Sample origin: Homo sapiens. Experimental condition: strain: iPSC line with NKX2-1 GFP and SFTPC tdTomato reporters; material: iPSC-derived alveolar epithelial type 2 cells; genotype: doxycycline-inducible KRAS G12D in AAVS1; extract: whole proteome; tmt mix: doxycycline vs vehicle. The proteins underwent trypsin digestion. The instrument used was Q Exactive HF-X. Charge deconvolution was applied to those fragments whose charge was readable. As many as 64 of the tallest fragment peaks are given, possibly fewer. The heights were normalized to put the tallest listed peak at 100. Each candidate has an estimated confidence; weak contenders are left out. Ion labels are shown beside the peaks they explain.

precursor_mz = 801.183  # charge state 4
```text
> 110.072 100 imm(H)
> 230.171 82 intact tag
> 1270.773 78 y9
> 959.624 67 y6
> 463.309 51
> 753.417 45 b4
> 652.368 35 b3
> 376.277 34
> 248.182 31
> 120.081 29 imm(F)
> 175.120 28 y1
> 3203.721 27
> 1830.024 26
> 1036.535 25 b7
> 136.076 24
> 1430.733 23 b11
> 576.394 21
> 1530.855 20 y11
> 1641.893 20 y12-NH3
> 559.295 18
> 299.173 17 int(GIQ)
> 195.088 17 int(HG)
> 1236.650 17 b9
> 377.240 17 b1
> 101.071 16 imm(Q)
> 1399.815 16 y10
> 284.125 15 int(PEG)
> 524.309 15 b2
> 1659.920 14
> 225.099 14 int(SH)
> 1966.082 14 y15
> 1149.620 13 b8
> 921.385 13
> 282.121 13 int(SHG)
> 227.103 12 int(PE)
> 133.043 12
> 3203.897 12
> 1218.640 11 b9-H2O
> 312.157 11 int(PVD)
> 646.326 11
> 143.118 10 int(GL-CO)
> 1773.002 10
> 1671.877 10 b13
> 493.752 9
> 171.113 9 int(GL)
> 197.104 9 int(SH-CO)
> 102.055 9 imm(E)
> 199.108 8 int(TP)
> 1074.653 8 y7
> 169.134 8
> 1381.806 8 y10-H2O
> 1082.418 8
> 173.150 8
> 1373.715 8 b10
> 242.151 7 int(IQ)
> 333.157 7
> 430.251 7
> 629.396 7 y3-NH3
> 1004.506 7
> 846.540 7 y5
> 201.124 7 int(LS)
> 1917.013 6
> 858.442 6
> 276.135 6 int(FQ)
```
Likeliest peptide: (tmt)-FFQTPEGLSHGIQMEPVDLTVNK(tmt)R (almost certain)
Mods: a TMT 6/10/11-plex tag on the N-terminus and a TMT 6/10/11-plex tag on K23
Formula: C138[13C]8H231N35[15N]2O41S
Monoisotopic mass: 3200.7058 Da
Intensity explained: 70%
Backbone bonds with an ion: 16 of 23
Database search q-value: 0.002
Protein's organism: Homo sapiens
Neutral mass: 3200.703 Da